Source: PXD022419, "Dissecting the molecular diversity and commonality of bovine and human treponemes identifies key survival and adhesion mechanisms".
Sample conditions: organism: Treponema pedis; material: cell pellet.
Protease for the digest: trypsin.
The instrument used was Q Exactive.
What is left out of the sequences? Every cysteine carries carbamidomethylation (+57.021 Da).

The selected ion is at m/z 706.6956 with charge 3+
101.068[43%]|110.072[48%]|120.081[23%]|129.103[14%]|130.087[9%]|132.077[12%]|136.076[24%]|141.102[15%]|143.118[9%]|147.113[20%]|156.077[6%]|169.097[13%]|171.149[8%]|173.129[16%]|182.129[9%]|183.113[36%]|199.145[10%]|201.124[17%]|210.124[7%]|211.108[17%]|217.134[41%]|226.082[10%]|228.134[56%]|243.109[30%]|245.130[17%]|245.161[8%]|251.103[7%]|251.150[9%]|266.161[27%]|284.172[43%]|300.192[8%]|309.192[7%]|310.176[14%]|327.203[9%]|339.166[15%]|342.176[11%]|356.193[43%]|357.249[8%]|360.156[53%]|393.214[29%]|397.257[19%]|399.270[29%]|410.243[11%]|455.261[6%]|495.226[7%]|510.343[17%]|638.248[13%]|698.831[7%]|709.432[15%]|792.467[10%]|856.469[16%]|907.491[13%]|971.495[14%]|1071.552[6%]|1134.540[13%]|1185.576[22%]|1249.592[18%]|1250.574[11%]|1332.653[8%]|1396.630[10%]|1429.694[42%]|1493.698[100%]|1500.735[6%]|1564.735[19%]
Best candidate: LNQVVAPFDYDM(ox)AQLLHK (confidence 0.99)
Modifications: oxidation on M12; Molecular formula: C96H148N24O28S; Precursor error: +1.6 ppm; Backbone bonds with an ion: 15 of 17; From protein: Coenzyme A disulfide reductase (TPE_2679, S6A585); Order not fixed by the main ion series: L1-N2, A13-Q14
Identified fragments:
* 1493.698 = y12
* 228.134 = b2
* 360.156 = int. PFD
* 110.072 = imm H
* 356.193 = b3
* 284.172 = y2
* 217.134 = int. PF-CO
* 243.109 = int. NQ
* 266.161 = y2-H2O
* 136.076 = imm Y
* 120.081 = imm F
* 147.113 = y1
* 1564.735 = y13
* 397.257 = y3
* 1249.592 = y10
* 211.108 = b2-NH3
* 510.343 = y4
* 245.130 = int. PF
* 856.469 = y7
* 709.432 = y6
* 339.166 = b3-NH3
* 141.102 = int. AP-CO
* 129.103 = y1-H2O
* 971.495 = y8
* 638.248 = int. PFDYD
* 169.097 = int. AP
* 1134.540 = y9
* 342.176 = int. NQV
* 1396.630 = y11
* 199.145 = int. VV
* 792.467 = y7-CH4SO
* 130.087 = y1-NH3
* 251.150 = int. LH
* 327.203 = int. QVV
* 171.149 = int. VV-CO
* 1332.653 = y11-CH4SO
* 210.124 = b2-H2O
* 698.831 = y11 2+
* 455.261 = b4